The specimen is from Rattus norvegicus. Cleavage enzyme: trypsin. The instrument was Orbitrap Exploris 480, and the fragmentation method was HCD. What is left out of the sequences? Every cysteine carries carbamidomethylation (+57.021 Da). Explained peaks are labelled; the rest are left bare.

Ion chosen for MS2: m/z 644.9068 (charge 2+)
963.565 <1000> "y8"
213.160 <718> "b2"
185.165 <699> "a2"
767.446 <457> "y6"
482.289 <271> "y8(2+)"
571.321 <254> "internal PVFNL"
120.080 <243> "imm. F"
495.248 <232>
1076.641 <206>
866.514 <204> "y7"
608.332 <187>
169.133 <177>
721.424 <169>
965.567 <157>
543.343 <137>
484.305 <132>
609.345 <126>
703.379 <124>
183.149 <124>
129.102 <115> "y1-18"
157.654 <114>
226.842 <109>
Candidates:
- IVIPVFNLFVK (prob. 0.90)
Modifications: none
Elemental formula: C66H105N13O13
Theoretical neutral mass: 1287.7955 Da
Mass error: +2.8 ppm
Share of listed intensity explained: 66%
Cleavages seen: 4 of 10
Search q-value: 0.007
Species: Rattus norvegicus
Order not fixed by the main ion series: I1-V2, F6-K11